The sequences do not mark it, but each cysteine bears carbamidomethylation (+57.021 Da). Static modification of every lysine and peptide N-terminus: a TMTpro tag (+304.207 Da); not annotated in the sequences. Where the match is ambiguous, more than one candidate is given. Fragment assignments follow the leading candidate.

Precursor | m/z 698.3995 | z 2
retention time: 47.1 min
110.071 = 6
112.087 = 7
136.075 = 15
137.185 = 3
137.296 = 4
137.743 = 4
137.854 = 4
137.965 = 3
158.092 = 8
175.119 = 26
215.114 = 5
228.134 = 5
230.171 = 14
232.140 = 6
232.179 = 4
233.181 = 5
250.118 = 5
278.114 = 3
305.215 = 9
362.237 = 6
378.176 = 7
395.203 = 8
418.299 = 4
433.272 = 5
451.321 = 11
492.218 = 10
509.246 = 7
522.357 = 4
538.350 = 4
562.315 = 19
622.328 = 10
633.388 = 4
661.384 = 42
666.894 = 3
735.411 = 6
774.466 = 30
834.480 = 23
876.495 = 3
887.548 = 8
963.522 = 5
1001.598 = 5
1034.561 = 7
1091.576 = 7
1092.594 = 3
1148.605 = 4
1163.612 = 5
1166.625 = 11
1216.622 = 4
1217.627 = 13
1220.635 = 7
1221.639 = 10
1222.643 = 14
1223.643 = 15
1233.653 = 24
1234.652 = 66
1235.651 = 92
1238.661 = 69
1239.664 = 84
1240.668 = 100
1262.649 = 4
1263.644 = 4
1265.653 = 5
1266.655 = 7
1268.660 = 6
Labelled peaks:
175.119,y1
232.140,y2
395.203,y3
509.246,y4
622.328,y5
735.411,y6
834.480,y7
963.522,y8
1034.561,y9
362.237,b1
433.272,b2
562.315,b3
661.384,b4
774.466,b5
887.548,b6
1001.598,b7
158.092,y1-NH3
215.114,y2-NH3
378.176,y3-NH3
492.218,y4-NH3
633.388,a4
112.087,immonium R-NH3
136.075,immonium Y
305.215,tag ion
Interpretation: GAEVILNYGR
Match confidence: very high, 99%
Next best: none
Chemical formula: C56[13C]7H103N15[15N]2O18 | Theoretical neutral mass: 1394.7843 Da | Mass error: +0.1 ppm | Explained intensity: 30% | Protein match: Protein YAE1 homolog (YAE1, Q9NRH1) | Organism: Homo sapiens | Observed mass: 1394.784 Da | Order not fixed by the main ion series: none

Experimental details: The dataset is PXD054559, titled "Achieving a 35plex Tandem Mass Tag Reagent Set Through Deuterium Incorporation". The sample is from Homo sapiens. Conditions of this sample: material: cells. Cleaved with trypsin. Acquired with HCD fragmentation.